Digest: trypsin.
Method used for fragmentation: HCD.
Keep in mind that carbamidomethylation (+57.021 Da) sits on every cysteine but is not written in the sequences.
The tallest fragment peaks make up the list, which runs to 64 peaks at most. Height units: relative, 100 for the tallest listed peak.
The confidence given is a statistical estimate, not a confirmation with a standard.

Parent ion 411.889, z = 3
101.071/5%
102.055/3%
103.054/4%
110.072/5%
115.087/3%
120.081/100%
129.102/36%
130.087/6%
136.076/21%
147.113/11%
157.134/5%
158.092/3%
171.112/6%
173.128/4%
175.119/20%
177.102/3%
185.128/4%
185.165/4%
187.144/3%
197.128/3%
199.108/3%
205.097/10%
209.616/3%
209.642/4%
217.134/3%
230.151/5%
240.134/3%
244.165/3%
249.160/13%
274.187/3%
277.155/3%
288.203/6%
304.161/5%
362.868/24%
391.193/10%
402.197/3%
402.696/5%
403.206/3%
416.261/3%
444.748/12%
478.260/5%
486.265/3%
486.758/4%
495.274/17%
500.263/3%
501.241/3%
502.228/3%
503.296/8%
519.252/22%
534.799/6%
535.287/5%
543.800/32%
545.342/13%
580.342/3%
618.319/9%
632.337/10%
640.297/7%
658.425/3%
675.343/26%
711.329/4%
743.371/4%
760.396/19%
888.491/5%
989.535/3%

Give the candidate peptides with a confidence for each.
FPTKQESQLR
Posterior probability: 0.90

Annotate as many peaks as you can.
{"immonium Q": 101.071, "immonium E": 102.055, "immonium F": 120.081, "y1-NH3": 158.092, "int PT-CO": 171.112, "y1": 175.119, "int PT": 199.108, "a2": 217.134, "int TK": 230.151, "y2": 288.203, "y9(3+)": 362.868, "y3": 416.261, "y7(2+)": 444.748, "y4-NH3": 486.265, "y8-NH3(2+)": 486.758, "y8(2+)": 495.274, "y4": 503.296, "y9-H2O(2+)": 534.799, "y9-NH3(2+)": 535.287, "y9(2+)": 543.800, "y5": 632.337, "y6-NH3": 743.371, "y6": 760.396, "y7": 888.491, "y8": 989.535}